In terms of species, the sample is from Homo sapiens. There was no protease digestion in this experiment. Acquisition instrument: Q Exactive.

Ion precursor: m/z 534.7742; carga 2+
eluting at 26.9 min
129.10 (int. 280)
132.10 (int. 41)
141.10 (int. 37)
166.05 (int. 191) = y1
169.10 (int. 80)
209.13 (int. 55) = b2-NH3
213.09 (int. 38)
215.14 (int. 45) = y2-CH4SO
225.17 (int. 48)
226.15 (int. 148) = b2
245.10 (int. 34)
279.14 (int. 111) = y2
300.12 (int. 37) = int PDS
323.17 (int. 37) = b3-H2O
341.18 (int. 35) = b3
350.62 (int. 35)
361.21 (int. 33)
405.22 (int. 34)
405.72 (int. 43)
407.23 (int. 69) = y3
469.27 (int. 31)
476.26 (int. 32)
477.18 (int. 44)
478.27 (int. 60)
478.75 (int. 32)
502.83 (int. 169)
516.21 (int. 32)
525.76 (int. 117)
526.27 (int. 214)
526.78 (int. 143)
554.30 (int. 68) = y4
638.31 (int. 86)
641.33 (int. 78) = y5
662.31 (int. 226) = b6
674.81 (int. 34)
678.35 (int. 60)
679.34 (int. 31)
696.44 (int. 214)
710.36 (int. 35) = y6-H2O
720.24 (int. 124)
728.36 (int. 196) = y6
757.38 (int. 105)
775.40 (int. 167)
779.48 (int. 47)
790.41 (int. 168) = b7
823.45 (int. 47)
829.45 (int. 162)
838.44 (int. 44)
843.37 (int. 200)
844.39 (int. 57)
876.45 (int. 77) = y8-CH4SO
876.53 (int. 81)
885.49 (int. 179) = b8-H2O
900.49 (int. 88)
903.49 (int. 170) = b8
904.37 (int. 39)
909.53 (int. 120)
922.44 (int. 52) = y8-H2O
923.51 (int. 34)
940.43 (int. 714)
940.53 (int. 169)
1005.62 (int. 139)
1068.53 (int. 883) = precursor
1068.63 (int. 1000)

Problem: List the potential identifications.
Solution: KPDSSFKLM[Oxidation] (0.99)

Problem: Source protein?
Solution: ER membrane protein complex subunit 1 (EMC1, Q8N766), residues 565 to 573.